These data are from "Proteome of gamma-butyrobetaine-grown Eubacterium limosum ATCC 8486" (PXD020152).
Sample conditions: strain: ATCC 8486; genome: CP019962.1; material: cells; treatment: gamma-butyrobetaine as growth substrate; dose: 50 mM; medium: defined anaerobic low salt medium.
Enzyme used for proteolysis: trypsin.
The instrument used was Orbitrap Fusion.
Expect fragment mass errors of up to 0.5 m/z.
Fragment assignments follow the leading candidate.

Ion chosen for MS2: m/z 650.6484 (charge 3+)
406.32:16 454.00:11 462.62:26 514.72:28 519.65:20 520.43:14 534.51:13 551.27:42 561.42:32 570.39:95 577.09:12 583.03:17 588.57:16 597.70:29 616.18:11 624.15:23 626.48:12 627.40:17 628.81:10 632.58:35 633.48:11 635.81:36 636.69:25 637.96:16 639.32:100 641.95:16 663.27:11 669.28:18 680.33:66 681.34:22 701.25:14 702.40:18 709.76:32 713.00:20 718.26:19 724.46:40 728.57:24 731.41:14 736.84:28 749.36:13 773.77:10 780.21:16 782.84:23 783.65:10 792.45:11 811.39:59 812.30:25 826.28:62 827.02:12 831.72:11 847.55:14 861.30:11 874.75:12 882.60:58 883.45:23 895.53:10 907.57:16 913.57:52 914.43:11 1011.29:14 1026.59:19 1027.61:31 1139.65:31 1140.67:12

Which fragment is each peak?
551.27 is y(4), 680.33 is y(5), 811.39 is y(6), 406.32 is y(6)²⁺, 718.26 is y(12)²⁺, 826.28 is y(14)²⁺, 882.60 is y(15)²⁺, 913.57 is b(9), 1026.59 is b(10), 1139.65 is b(11), 570.39 is b(11)²⁺, 635.81 is b(12)²⁺, 831.72 is b(15)²⁺, 663.27 is y(5)-NH3, 895.53 is b(9)-H2O, 561.42 is b(11)-H2O²⁺, 681.34 is y(5)+i, 812.30 is y(6)+i, 914.43 is b(9)+i, 1140.67 is b(11)+i

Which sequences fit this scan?
ADLSEQLGVLLMEDM(ox)NR, 99%

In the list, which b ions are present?
b9, b10, b11, b12 and b15.

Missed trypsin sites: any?
No site was missed.

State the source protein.
Glutamate decarboxylase (B2M23_12555, A0AAC9W3Q0), residues 428 to 444; the same sequence is also encoded elsewhere (other genes: 1).

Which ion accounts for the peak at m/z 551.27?
The peak at m/z 551.27 belongs to y(4), i.e. the last 4 residues (DMNR), charge 1+.